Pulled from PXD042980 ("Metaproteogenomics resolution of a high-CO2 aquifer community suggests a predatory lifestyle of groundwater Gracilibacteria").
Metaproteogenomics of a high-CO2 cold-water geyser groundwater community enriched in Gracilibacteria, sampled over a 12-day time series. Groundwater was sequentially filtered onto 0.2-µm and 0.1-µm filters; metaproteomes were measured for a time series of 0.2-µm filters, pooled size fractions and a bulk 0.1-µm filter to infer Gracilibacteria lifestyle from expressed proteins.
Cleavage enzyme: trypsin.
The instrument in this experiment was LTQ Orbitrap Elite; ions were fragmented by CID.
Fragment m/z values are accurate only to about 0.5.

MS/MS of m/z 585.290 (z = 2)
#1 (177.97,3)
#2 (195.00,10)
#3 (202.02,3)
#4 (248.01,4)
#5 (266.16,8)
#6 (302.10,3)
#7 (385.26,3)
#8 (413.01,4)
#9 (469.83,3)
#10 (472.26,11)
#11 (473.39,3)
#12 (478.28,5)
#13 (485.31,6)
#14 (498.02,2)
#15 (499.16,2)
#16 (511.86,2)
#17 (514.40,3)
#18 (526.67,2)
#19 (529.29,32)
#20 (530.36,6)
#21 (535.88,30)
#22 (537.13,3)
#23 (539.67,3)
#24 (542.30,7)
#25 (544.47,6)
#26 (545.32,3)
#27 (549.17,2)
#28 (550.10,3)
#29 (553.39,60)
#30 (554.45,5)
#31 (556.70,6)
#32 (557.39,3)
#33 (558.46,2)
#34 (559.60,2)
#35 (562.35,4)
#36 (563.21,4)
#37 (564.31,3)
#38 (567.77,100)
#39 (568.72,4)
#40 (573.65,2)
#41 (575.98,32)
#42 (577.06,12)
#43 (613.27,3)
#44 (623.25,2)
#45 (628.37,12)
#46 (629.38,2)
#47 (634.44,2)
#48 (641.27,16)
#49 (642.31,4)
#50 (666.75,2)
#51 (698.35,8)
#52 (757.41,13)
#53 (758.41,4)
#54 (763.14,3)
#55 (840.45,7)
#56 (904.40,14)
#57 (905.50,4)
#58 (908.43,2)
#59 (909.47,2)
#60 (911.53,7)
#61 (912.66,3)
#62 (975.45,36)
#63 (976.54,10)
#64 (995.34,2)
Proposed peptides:
* GHAM(+15.99)EVGPLSR 99%
Modifications: oxidation on M4; Calculated mass: 1168.5659 Da; Cleavages seen: 7 of 10
Peak annotations: [(195.00, "b2"), (248.01, "b3-H2O"), (266.16, "b3"), (385.26, "a4"), (472.26, "y4"), (473.39, "y4 isotope"), (529.29, "y5"), (530.36, "y5 isotope"), (542.30, "b5"), (575.98, "parent-H2O^2+"), (613.27, "a6"), (623.25, "b6-H2O"), (628.37, "y6"), (629.38, "y6 isotope"), (641.27, "b6"), (642.31, "b6 isotope"), (698.35, "b7"), (757.41, "y7"), (758.41, "y7 isotope"), (904.40, "y8"), (905.50, "y8 isotope"), (908.43, "b9"), (975.45, "y9"), (976.54, "y9 isotope")]